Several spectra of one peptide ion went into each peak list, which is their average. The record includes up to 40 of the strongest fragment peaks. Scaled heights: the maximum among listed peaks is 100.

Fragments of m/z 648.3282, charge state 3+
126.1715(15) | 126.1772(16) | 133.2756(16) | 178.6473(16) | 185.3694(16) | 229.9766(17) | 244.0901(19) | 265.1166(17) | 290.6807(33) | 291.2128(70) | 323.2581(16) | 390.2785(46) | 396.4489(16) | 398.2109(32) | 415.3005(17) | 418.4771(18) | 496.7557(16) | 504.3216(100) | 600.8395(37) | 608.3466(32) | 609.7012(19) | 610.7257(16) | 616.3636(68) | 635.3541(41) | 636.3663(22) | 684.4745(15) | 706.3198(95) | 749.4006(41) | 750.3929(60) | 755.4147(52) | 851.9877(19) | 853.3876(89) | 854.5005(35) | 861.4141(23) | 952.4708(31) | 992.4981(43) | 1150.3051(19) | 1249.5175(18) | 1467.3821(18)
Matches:
1. [+144.1021]-SPS[+79.9663]PLFVNQNMNVK[+144.1021]	0.75
2. [+144.1021]-S[+79.9663]PSPLFVNQNMNVK[+144.1021]	0.25
Positional isomers that this scan does not fully resolve.
Identified fragments under the best match:
  291.2128 y(1)
  390.2785 y(2)
  398.2109 b(3)-98
  504.3216 y(3)
  608.3466 b(5)-98
  635.3541 y(4)
  636.3663 y(4) isotope
  706.3198 b(5)
  749.4006 y(5)
  755.4147 b(6)-98
  853.3876 b(6)

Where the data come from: This sample is of Plasmodium falciparum origin. The method of fragmentation was HCD.